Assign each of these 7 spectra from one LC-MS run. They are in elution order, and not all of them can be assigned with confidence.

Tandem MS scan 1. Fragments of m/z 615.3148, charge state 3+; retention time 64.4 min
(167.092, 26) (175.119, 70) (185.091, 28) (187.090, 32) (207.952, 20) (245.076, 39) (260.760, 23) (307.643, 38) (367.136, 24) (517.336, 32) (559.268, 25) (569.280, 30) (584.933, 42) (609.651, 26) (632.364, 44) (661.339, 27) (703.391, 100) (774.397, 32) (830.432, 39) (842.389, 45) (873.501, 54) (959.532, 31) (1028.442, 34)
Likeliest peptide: PSISNVEDEGIADEIKK
Estimated probability: 90%
Calculated mass: 1842.9211 Da | Intensity explained: 48% | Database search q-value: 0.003 | Neutral mass: 1842.923 Da
Peak assignments: b2 = 185.091, internal ED = 245.076, y4 = 517.336, y5 = 632.364, y6 = 703.391, y15^2 = 830.432, b8 = 842.389, y8 = 873.501, b10 = 1028.442

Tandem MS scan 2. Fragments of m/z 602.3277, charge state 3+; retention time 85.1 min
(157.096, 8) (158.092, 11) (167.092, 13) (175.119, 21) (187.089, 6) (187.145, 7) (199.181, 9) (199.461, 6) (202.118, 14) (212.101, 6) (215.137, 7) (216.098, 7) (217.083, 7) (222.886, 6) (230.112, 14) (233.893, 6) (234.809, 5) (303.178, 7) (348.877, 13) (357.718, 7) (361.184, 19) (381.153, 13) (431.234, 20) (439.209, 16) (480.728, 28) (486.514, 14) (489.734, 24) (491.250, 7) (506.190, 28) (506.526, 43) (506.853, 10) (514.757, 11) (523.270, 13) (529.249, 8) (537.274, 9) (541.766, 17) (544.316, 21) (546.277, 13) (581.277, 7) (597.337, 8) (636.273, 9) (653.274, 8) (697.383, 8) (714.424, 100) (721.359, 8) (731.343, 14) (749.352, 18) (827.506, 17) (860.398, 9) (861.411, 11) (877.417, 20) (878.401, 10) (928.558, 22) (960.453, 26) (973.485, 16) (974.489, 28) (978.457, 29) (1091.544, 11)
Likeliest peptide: GEH[Carbamidomethyl]PASLQTLLGIQQR
Estimated probability: 45%
Next best: [Carbamidomethyl]-GEHPASLQTLLGIQQR [15%]; GE[Carbamidomethyl]HPASLQTLLGIQQR [10%]; other [30%]
Positional isomers that this scan does not fully resolve.
Neutral mass: 1803.961 Da
Peak assignments (top candidate): y1-NH3 = 158.092, y1 = 175.119, internal TL-CO = 187.145, internal QT-CO = 202.118, internal QT-H2O = 212.101, internal TL = 215.137, internal QT = 230.112, y2 = 303.178, y6^2 = 357.718, b3 = 381.153, y3 = 431.234, b8^2 = 439.209, b9-H2O^2 = 480.728, b9^2 = 489.734, b10-H2O^2 = 537.274, y4 = 544.316, b10^2 = 546.277, b6 = 636.273, y6 = 714.424, a7 = 721.359, b7-H2O = 731.343, b7 = 749.352, y7 = 827.506, b8-NH3 = 860.398, b8 = 877.417, y8 = 928.558, b9-H2O = 960.453, b9 = 978.457, b10 = 1091.544

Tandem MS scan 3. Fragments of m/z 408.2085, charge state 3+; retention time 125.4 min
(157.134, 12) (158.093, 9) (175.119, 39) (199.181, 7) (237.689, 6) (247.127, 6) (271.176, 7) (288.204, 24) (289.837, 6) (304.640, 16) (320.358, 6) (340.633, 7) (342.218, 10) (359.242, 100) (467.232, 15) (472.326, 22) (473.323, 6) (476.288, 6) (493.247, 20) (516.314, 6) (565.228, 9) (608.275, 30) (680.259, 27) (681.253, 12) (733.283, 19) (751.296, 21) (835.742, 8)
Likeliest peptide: LLGLDDALALR with an iron(III) ion in place of three protons (+52.911 Da) (unlocalised)
Estimated probability: 90%
Neutral mass: 1221.604 Da
Peak assignments: y1-NH3 = 158.093, y1 = 175.119, a2 = 199.181, y2-NH3 = 271.176, y2 = 288.204, y3-NH3 = 342.218, y3 = 359.242, y4 = 472.326, b5 = 565.228, b6 = 680.259, b7-H2O = 733.283, b7 = 751.296

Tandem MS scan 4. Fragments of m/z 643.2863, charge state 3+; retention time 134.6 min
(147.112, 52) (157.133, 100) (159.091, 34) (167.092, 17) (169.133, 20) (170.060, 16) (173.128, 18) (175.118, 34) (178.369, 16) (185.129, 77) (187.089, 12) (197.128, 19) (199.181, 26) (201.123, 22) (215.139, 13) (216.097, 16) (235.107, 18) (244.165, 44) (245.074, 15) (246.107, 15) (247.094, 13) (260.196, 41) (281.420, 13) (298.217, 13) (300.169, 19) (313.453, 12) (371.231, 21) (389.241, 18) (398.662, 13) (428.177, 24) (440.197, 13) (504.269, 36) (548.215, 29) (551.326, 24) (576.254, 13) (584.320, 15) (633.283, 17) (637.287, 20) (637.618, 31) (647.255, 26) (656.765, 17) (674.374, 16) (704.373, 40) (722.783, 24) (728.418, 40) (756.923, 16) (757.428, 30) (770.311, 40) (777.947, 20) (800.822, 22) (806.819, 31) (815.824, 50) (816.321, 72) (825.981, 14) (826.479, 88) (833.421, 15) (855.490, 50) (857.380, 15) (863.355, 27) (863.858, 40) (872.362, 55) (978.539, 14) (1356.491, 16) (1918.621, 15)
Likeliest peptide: ALIWMQSPDESLDELK with an iron(III) ion in place of three protons (+52.911 Da) (unlocalised)
Estimated probability: 90%
Neutral mass: 1926.837 Da
Peak assignments: y1 = 147.112, a2 = 157.133, immonium W = 159.091, internal SL-CO = 173.128, b2 = 185.129, internal SL = 201.123, internal QS = 216.097, y2 = 260.196, b3 = 298.217, y5-H2O^2 = 300.169, y3-H2O = 371.231, y3 = 389.241, y4 = 504.269, precursor-H2O^3 = 637.287, precursor-NH3^3 = 637.618, y6 = 704.373, y12^2 = 722.783, y13-H2O^2 = 806.819, y13^2 = 815.824, y13^2 M+1 = 816.321, y7 = 833.421, y14-H2O^2 = 863.355, y14-NH3^2 = 863.858, y14^2 = 872.362

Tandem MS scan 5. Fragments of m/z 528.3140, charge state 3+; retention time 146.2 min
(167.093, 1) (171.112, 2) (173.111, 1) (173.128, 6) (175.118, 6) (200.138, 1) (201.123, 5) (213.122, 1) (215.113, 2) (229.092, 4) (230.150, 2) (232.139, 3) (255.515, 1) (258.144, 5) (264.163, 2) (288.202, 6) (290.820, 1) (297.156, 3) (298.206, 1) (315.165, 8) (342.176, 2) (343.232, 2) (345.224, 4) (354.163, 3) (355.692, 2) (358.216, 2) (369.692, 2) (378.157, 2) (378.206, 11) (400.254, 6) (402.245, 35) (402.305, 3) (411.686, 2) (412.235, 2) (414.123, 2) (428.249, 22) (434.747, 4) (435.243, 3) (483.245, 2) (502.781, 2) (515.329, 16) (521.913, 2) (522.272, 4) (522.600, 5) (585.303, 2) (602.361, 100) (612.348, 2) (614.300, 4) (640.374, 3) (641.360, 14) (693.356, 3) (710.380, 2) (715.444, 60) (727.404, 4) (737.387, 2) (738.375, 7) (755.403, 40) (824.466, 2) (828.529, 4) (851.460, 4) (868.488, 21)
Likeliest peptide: [Carbamidomethyl]-LSGLVNNLISIGLGR
Estimated probability: 85%
Next best: other [15%]
Calculated mass: 1581.9202 Da | Intensity explained: 81% | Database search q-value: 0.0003 | Neutral mass: 1581.920 Da
Peak assignments: b1 = 171.112, internal IS-CO = 173.128, y1 = 175.118, internal IS = 201.123, y2-NH3 = 215.113, internal NN = 229.092, a2 = 230.150, y2 = 232.139, b2 = 258.144, b3-H2O = 297.156, b3 = 315.165, internal NNL = 342.176, y3 = 345.224, a4 = 400.254, y4 = 402.245, b4 = 428.249, y5 = 515.329, y6 = 602.361, b6 = 641.360, y7 = 715.444, a7 = 727.404, b7-H2O = 737.387, b7-NH3 = 738.375, b7 = 755.403, y8 = 828.529, b8-NH3 = 851.460, b8 = 868.488

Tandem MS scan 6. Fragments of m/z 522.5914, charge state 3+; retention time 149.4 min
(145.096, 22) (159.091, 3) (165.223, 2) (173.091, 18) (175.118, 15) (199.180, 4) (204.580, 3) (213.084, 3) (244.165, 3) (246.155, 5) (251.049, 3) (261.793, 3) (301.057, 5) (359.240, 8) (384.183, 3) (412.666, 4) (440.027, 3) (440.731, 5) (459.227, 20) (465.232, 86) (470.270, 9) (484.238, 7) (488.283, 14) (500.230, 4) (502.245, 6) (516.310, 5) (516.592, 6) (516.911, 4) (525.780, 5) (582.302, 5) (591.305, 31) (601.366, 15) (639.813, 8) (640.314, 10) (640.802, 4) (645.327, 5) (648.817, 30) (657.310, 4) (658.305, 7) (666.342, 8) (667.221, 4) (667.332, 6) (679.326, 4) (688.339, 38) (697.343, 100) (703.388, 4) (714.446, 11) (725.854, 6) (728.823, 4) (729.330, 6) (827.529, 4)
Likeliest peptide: no peptide assigned
Neutral mass: 1564.752 Da

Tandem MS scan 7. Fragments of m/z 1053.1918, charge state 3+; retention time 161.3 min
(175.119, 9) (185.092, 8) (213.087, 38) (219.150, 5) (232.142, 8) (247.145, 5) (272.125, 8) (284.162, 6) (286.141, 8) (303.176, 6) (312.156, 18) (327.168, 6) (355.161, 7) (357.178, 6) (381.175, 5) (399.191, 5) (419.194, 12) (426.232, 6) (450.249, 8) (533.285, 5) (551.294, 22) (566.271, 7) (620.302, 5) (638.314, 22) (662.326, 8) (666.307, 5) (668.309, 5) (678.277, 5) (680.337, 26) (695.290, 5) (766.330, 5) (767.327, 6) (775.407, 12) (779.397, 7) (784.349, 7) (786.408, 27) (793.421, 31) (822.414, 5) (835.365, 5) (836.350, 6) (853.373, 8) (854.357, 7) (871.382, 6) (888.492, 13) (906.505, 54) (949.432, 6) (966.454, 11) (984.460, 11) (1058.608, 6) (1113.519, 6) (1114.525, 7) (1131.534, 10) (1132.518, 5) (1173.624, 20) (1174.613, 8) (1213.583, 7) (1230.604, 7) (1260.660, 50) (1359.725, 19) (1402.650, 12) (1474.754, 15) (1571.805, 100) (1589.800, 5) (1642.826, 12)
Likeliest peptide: no reliable match
Neutral mass: 3156.554 Da

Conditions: The sample under study is from Arabidopsis thaliana. The study determines the structure and flexibility of the plant TPLATE endocytic complex by integrative structural approaches including crosslinking mass spectrometry. Purified TPLATE complex crosslinked with DSSO in solution, reduced, alkylated, Trypsin/LysC digested; nanoLC on 50 cm μPAC C18 column, Orbitrap Fusion Lumos data-dependent acquisition with stepped HCD. Digestion: trypsin.